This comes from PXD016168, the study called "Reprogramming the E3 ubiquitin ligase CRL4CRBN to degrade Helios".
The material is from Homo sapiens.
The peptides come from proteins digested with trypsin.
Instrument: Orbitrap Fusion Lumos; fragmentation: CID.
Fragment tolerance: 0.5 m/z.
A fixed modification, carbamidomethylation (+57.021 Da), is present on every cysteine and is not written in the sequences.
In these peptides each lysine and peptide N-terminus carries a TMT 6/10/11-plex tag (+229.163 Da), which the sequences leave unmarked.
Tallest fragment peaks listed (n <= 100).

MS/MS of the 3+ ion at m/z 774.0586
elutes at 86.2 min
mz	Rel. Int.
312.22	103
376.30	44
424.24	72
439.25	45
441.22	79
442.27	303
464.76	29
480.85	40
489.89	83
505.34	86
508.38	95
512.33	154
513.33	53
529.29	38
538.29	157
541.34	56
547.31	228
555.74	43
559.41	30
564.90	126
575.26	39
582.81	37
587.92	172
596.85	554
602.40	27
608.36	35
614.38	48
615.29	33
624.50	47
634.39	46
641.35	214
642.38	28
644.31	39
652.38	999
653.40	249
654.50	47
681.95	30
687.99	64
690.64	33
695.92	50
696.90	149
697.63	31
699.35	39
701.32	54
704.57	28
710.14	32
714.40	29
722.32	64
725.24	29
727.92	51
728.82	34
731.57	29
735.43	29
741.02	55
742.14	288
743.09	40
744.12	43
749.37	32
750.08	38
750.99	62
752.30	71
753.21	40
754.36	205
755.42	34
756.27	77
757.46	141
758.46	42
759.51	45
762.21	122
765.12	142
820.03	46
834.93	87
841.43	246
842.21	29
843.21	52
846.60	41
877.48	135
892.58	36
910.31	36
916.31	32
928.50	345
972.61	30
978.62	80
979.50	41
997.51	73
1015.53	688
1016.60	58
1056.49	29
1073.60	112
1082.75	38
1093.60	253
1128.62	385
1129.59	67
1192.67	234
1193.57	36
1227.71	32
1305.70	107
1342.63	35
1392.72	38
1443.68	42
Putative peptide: SSTFPQTDVLSSSLEAEHR
Confidence: 0.99
Chemical formula: C96[13C]4H159N26[15N]O36
Theoretical neutral mass: 2319.1546 Da
Mass error: -0.3 ppm
Share of listed intensity explained: 65%
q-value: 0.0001
Source protein: Vasculin (GPBP1, Q86WP2)
Protein's organism: Homo sapiens
Observed mass: 2319.154 Da
Order not shown by the fragments: S1-T3
Fragment matches:
y2: 312.22
y3: 441.22
y4: 512.33
y5: 641.35
y6: 754.36
y7: 841.43
y8: 928.50
y9: 1015.53
y9++: 508.38
y10: 1128.62
y10++: 564.90
y11: 1227.71
y11++: 614.38
y12: 1342.63
y13: 1443.68
y15++: 834.93
b3: 505.34
b4: 652.38
b5: 749.37
b6: 877.48
b7: 978.62
b7++: 489.89
b8: 1093.60
b8++: 547.31
b9: 1192.67
b9++: 596.85
b10: 1305.70
b11: 1392.72
b11++: 696.90
b18++: 1073.60
y3-NH3: 424.24
b4-H2O: 634.39
b9-H2O++: 587.92
a2: 376.30
y4 isotope: 513.33
y5 isotope: 642.38
y6 isotope: 755.42
b7 isotope: 979.50
y9 isotope: 1016.60
y10 isotope: 1129.59
b9 isotope: 1193.57